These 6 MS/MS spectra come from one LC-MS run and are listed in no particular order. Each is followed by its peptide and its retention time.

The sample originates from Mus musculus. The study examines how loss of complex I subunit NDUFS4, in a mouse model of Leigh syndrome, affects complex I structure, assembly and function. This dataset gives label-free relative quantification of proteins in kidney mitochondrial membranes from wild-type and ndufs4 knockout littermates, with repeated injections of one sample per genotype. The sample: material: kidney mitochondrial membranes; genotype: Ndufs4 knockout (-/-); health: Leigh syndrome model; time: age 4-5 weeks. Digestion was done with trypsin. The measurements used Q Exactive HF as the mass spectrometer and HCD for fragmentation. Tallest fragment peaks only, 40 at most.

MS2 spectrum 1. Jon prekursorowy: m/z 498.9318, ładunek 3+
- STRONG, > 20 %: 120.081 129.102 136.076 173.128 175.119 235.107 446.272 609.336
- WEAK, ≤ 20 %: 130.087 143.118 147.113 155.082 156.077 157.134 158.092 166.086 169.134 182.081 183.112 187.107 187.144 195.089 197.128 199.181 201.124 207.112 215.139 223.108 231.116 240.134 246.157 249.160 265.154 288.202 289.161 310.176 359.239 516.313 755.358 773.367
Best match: LDKEAESIYSLAR
Match probability: 99%
Fragment assignments: 175.119 -> y1, 246.157 -> y2, 359.239 -> y3, 446.272 -> y4, 609.336 -> y5, 773.367 -> b7, 158.092 -> y1-NH3, 755.358 -> b7-H2O, 201.124 -> a2, 136.076 -> immonium Y
Retention time: 37.1 min

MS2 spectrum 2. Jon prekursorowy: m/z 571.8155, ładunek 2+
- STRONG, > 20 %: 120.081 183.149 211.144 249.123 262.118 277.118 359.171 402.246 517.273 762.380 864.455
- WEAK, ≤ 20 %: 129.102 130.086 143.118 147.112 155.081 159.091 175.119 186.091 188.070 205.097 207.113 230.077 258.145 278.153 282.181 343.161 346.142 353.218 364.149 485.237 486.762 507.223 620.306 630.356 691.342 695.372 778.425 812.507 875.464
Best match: GLPIAAINDMK
Match probability: 99%
Fragment assignments: 147.112 -> y1, 278.153 -> y2, 507.223 -> y4, 620.306 -> y5, 691.342 -> y6, 762.380 -> y7, 875.464 -> y8, 486.762 -> y9++, 129.102 -> y1-H2O, 130.086 -> y1-NH3, 143.118 -> a2
Retention time: 42.6 min

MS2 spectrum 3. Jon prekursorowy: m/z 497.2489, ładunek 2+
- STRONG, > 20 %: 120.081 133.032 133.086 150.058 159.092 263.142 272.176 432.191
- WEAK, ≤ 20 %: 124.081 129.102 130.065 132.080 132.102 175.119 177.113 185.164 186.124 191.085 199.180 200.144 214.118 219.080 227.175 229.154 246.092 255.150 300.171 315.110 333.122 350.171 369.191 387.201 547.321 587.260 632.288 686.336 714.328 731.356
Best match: WLSMNVLM
Match probability: 98%
Fragment assignments: 150.058 -> y1, 263.142 -> y2, 300.171 -> b2, 387.201 -> b3, 632.288 -> b5, 731.356 -> b6, 369.191 -> b3-H2O, 714.328 -> b6-NH3, 272.176 -> a2, 186.124 -> internal NV-CO, 191.085 -> internal SM-CO, 214.118 -> internal NV, 219.080 -> internal SM, 246.092 -> internal MN, 315.110 -> internal SMN-H2O, 333.122 -> internal SMN, 432.191 -> internal SMNV, 159.092 -> immonium W
Retention time: 65.7 min

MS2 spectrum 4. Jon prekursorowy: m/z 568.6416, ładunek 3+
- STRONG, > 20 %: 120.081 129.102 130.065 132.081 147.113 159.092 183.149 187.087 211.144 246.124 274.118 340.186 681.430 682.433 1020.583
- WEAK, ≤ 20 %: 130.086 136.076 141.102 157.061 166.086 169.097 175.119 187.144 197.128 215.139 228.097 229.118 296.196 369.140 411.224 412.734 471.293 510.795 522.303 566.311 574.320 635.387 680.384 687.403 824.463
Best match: SWAPLEPVHLAENLK
Match probability: 99%
Fragment assignments: 147.113 -> y1, 574.320 -> y5, 687.403 -> y6, 824.463 -> y7, 412.734 -> y7++, 1020.583 -> y9, 510.795 -> y9++, 680.384 -> y12++, 274.118 -> b2, 129.102 -> y1-H2O, 130.086 -> y1-NH3, 566.311 -> y10-H2O++, 246.124 -> a2, 340.186 -> internal PLE, 411.224 -> internal APLE, 159.092 -> immonium W
Retention time: 49.7 min

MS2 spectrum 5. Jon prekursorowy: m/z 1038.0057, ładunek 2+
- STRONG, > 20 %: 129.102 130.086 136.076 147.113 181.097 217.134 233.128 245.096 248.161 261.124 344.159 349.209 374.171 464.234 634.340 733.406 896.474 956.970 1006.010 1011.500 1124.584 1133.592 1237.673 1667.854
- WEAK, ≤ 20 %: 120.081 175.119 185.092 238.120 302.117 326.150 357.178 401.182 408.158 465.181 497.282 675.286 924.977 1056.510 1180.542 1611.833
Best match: YPM(ox)GPFELLDYVGLDTTK
Match probability: 99%
Fragment assignments: 147.113 -> y1, 248.161 -> y2, 349.209 -> y3, 464.234 -> y4, 634.340 -> y6, 733.406 -> y7, 896.474 -> y8, 1011.500 -> y9, 1124.584 -> y10, 1237.673 -> y11, 1667.854 -> y15, 261.124 -> b2, 408.158 -> b3, 465.181 -> b4, 129.102 -> y1-H2O, 130.086 -> y1-NH3, 344.159 -> b3-CH4SO, 401.182 -> b4-CH4SO, 233.128 -> a2, 1006.010 -> p-CH4SO++, 245.096 -> internal PM(ox), 302.117 -> internal PM(ox)G, 374.171 -> internal PFE, 675.286 -> internal PM(ox)GPFE, 120.081 -> immonium F, 136.076 -> immonium Y
Retention time: 69.9 min

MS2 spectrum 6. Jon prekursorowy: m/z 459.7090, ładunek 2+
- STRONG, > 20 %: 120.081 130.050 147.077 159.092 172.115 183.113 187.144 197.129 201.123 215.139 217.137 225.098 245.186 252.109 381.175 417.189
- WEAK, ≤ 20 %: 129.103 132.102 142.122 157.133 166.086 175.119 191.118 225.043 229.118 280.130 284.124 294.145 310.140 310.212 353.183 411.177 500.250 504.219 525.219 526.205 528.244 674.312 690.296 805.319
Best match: LDWSHNF
Match probability: 99%
Fragment assignments: 166.086 -> y1, 280.130 -> y2, 417.189 -> y3, 504.219 -> y4, 690.296 -> y5, 805.319 -> y6, 229.118 -> b2, 201.123 -> a2, 411.177 -> internal WSH, 525.219 -> internal WSHN, 526.205 -> internal DWSH, 120.081 -> immonium F, 159.092 -> immonium W
Retention time: 41.3 min